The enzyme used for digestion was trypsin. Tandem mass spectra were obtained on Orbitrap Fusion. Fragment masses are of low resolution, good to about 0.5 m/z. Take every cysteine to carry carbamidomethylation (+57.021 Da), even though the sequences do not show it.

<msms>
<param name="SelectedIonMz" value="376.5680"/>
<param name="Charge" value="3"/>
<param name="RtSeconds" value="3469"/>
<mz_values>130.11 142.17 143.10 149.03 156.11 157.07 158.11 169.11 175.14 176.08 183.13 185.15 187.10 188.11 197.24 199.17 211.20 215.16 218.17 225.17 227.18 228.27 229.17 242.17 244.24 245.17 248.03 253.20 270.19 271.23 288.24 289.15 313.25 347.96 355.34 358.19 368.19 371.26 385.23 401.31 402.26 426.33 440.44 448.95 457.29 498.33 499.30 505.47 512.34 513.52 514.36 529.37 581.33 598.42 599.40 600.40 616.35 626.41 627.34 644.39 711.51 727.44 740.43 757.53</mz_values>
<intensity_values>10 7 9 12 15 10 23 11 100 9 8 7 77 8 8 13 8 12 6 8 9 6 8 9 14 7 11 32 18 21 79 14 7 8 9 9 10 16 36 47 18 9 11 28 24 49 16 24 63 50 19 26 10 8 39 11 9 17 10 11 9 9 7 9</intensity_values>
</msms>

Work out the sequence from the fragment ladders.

Since the precursor at m/z 376.5680 has charge 3+, its neutral mass is 1126.682 Da.

The y ions, taken from the C-terminus, build up from water plus a proton (19.018):
y1 175.14: +156.12 = R
y2 288.24: +113.10 = L/I
y3 401.31: +113.07 = L/I
y4 529.37: +128.06 = K/Q
y5 644.39: +115.02 = D
y6 757.53: +113.14 = L/I
From the final y ion to the whole peptide (MH+): 370.16 = a gap of unknown composition

b ions in order from the N-terminus, measured from a proton (1.007):
b2 215.16: +214.15 = a gap consistent with D + V, or L/I + T
b3 371.26: +156.10 = R
b5 599.40: +228.14 = a gap consistent with D + L/I, or E + V, or M + P, or N + N
b6 727.44: +128.04 = K/Q
The gap from the last b ion to the whole peptide (MH+, less water) is 382.24, which corresponds to a gap of unknown composition

So far the sequence reads [214.15 Da]RLD(K/Q)LLR, with masses in place of the unread parts. L = Leu or Ile.

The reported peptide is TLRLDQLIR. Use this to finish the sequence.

214.15 = TL (calculated 214.132)
Peptide mass: 1126.682 Da (calculated).

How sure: very strong, 99%
Assignments: 158.11 -> y1-NH3, 175.14 -> y1, 187.10 -> a2, 197.24 -> b2-H2O, 215.16 -> b2, 270.19 -> y2-H2O, 271.23 -> y2-NH3, 288.24 -> y2, 355.34 -> b6-H2O++, 371.26 -> b3, 401.31 -> y3, 402.26 -> y3 isotope, 457.29 -> y7++, 529.37 -> y4, 581.33 -> b5-H2O, 599.40 -> b5, 600.40 -> b5 isotope, 644.39 -> y5, 727.44 -> b6, 740.43 -> y6-NH3, 757.53 -> y6